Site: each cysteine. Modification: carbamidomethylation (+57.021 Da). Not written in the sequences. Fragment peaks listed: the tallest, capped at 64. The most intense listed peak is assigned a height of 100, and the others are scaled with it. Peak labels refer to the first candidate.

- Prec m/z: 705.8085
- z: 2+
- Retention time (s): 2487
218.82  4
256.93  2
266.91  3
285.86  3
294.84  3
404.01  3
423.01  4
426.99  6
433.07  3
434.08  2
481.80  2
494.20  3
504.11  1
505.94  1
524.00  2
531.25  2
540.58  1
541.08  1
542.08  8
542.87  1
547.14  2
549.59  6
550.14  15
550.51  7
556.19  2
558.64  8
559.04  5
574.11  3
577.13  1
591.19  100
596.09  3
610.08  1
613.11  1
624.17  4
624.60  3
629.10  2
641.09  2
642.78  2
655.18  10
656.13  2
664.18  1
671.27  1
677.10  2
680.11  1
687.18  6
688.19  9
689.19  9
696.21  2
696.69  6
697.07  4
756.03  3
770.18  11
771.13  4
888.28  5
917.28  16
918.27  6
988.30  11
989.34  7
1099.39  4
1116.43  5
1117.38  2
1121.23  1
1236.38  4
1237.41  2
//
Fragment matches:
a2 266.91
b2 294.84
b3 423.01
y3 426.99
b4 494.20
y4-H2O 524.00
y4 542.08
y9-H2O^2 or y9-NH3^2 550.14
y9^2 558.64
b5 641.09
y5 655.18
y5+i 656.13
precursor-H2O^2 696.69
b6 756.03
y6 770.18
y6+i 771.13
y7 917.28
y7+i 918.27
y8 988.30
y8+i 989.34
y9-NH3 1099.39
y9 1116.43
y9+i 1117.38
b10 1236.38
b10+i 1237.41
Top hit: YMQAFDIDHDR
Estimated confidence: 99%
Not ruled out: none
Precursor mass error: -0.7 ppm; Cleavages seen: 8 of 10; Residues whose order the peaks leave open: Y1-M2, H9-D10

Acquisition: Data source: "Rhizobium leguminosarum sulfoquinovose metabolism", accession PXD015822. Derived from Rhizobium cf. leguminosarum. Protein cleavage by trypsin. Precursors were fragmented using CID; instrument: LTQ Orbitrap Elite. Low-resolution MS/MS; allow 0.5 m/z on fragment masses.